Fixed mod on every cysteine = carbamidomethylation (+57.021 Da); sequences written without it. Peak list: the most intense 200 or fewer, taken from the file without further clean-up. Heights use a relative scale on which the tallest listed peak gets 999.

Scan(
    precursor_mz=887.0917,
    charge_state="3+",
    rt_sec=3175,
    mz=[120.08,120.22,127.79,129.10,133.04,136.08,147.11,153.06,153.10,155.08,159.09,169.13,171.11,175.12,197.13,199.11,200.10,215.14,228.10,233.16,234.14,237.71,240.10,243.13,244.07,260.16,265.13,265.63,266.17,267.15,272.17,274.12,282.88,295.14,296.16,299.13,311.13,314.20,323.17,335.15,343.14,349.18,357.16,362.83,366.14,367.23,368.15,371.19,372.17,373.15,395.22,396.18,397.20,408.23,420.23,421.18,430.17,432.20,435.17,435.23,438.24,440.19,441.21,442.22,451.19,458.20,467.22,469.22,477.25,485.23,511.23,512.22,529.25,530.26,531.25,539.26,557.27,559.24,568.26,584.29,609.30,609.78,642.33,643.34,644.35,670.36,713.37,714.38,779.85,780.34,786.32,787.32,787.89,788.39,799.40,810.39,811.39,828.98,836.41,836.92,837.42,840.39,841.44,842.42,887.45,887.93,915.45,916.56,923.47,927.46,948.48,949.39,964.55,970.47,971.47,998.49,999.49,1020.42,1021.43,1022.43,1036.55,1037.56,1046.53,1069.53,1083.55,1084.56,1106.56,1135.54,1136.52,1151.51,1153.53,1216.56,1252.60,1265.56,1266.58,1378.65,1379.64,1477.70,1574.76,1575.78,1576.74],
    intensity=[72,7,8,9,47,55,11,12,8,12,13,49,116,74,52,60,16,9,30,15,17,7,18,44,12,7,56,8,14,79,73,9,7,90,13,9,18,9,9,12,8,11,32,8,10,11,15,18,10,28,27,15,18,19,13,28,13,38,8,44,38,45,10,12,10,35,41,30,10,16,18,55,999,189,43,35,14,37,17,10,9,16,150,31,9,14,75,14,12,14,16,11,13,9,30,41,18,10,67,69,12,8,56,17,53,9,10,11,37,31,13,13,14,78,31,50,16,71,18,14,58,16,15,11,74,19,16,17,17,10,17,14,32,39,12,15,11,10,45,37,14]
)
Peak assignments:
imm(F): 120.08
imm(C(cam)): 133.04
imm(Y): 136.08
internal-PV-CO: 169.13
y1: 175.12
internal-PV: 197.13
internal-QA: 200.10
internal-LE-CO: 215.14
internal-LE: 243.13
y4++: 265.13
y4++ M+1: 265.63
a2: 267.15
internal-LC: 274.12
b2: 295.14
internal-TVL: 314.20
y2: 335.15
internal-PVC: 357.16
internal-LEQ: 371.19
b3: 408.23
y3: 432.20
internal-PVCT: 458.20
y4-NH3: 512.22
y4: 529.25
y4 M+1: 530.26
y4 M+2: 531.25
internal-PVCTV: 557.27
b4: 568.26
y5: 642.33
y5 M+1: 643.34
internal-PVCTVL: 670.36
y6: 713.37
y6 M+1: 714.38
b6: 786.32
b6 M+1: 787.32
b7: 949.39
y8: 970.47
y8 M+1: 971.47
b8: 1020.42
b8 M+1: 1021.43
b8 M+2: 1022.43
y9: 1083.55
y9 M+1: 1084.56
Top hit: FFLCSMYAPVCTVLEQALPPCR, probability 50% / FFLCSMYAPVCTVLEQAIPPCR, probability 50%
Mass alone cannot separate the I and L versions.
Measured neutral mass: 2658.253 Da

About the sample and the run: Sample from Homo sapiens. The data were collected using HCD fragmentation.